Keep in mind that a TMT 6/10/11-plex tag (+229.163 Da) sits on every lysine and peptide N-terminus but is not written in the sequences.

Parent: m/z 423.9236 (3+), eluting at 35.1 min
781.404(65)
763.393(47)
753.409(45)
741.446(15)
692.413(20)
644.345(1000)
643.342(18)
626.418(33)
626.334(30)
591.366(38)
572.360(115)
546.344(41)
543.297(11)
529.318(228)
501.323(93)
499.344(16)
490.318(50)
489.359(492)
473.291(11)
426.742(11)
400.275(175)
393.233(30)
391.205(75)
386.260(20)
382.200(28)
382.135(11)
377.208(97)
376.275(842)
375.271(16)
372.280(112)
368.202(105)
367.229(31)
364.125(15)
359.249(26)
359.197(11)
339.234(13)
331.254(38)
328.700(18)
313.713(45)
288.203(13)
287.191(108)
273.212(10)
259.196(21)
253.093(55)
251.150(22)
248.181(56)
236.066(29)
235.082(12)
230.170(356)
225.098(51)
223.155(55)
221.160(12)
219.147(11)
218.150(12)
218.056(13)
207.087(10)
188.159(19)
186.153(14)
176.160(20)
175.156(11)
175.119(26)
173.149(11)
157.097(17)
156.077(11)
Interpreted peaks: y1 +K at 376.28, y2 +I at 489.36, y3 +H at 626.42, y3++ at 313.71, y4 +D at 741.45, b1 +G at 287.19, b2 +L at 400.28, b3 +E at 529.32, b4 +D at 644.35, b5 +H at 781.40, b5++ at 391.21, y1-NH3 at 359.25, y5-H2O++ at 426.74, b4-H2O at 626.33, b5-H2O at 763.39, b5-H2O++ at 382.20, a1 at 259.20, a2 at 372.28, a3 at 501.32, a5 at 753.41, int(HI-CO) at 223.16, int(DH-CO) at 225.10, int(HI) at 251.15, int(DH) at 253.09, int(EDH-H2O) at 364.13, int(EDH) at 382.14, whole tag at 230.17
Match: GLEDHIK
Confidence: 99%
Modified residues: only the fixed ones | Calculated mass: 1268.7494 Da | Intensity explained: 80% | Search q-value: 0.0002 | Observed mass: 1268.749 Da | Order not shown by the fragments: none

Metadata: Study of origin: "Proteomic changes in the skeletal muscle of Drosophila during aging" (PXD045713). Sampled organism(s): Drosophila melanogaster. Experimental condition: run type: fraction series; strain: w1118; material: thorax (skeletal muscle), male; mixed conditions: age 1 week and 8 weeks; fraction: 12. The proteins were cleaved with trypsin. Mass spectrometer: Orbitrap Fusion. Fragmentation method: HCD.